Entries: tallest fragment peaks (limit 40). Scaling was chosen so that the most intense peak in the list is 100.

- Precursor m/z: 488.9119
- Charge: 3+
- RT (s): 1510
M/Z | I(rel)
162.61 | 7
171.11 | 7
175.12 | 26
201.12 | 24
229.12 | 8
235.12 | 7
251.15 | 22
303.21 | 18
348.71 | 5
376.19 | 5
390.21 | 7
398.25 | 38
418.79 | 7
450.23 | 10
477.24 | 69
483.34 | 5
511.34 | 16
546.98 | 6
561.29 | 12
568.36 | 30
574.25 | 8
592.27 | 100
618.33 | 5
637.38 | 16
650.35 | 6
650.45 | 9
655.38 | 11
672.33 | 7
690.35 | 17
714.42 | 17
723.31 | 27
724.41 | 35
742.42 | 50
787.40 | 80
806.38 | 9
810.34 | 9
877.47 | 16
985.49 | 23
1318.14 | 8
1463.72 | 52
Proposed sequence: RLQLGSSMDSSQR
Posterior probability: 0.99
Other candidates: n/a
PTMs: none
Precursor error: -0.8 ppm
Explained intensity: 57%
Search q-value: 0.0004
Precursor neutral mass: 1463.714 Da
Fragment annotation: 171.11 (LG internal); 175.12 (y1+); 390.21 (y3+); 398.25 (b3+); 477.24 (y4+); 483.34 (a4+); 511.34 (b4+); 568.36 (b5+); 574.25 (y5-H2O+); 592.27 (y5+); 637.38 (b6-H2O+); 655.38 (b6+); 714.42 (a7+); 723.31 (y6+); 724.41 (b7-H2O+); 742.42 (b7+); 810.34 (y7+)

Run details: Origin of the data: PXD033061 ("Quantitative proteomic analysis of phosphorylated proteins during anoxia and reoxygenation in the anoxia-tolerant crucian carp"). Sample: Carassius carassius. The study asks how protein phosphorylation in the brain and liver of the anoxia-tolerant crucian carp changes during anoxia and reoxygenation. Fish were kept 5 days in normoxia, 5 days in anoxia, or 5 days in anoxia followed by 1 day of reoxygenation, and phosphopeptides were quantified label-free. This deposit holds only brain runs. Recorded for this sample: material: brain; extract: phosphopeptides (TiO2 enrichment). Digestion: trypsin. The instrument was Q Exactive.